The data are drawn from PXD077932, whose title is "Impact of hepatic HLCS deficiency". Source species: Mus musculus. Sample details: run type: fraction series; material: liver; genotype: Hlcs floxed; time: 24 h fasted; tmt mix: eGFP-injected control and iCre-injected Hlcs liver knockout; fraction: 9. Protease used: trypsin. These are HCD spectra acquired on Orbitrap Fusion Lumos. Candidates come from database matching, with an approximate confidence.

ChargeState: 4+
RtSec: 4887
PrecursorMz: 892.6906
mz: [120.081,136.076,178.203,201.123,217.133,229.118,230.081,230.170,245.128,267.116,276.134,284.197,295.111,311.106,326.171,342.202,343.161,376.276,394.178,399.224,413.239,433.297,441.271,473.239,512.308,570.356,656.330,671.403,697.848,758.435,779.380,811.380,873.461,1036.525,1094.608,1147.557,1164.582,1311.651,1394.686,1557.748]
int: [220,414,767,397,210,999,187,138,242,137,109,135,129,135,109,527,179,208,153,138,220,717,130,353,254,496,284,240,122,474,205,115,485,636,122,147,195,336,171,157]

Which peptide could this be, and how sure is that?
VEIVAINDPFIDLNYMVYM(ox)FQYDSTHGK(tmt)
Confidence in the match: very likely
Next best: VEIVAINDPFIDLNYM(ox)VYMFQYDSTHGK(tmt) [long shot]

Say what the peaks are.
376.28 = y1 | 433.30 = y2 | 570.36 = y3 | 671.40 = y4 | 758.44 = y5 | 873.46 = y6 | 1036.53 = y7 | 1164.58 = y8 | 1311.65 = y9 | 656.33 = y9 2+ | 811.38 = y11 2+ | 229.12 = b2 | 342.20 = b3 | 441.27 = b4 | 512.31 = b5 | 1147.56 = y8-NH3 | 1394.69 = y10-CH4SO | 1557.75 = y11-CH4SO | 779.38 = y11-CH4SO 2+ | 201.12 = a2 | 217.13 = PF-CO internal | 245.13 = PF internal | 267.12 = YM-CO internal | 276.13 = FQ internal | 284.20 = IVA internal | 295.11 = YM internal | 311.11 = YM(ox) internal | 343.16 = IND internal | 394.18 = YMV internal | 413.24 = EIVA internal | 473.24 = DPFI internal | 120.08 = imm. F | 136.08 = imm. Y | 230.17 = cleaved tag

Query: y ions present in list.
y1, y2, y3, y4, y5, y6, y7, y8, y9 and y11.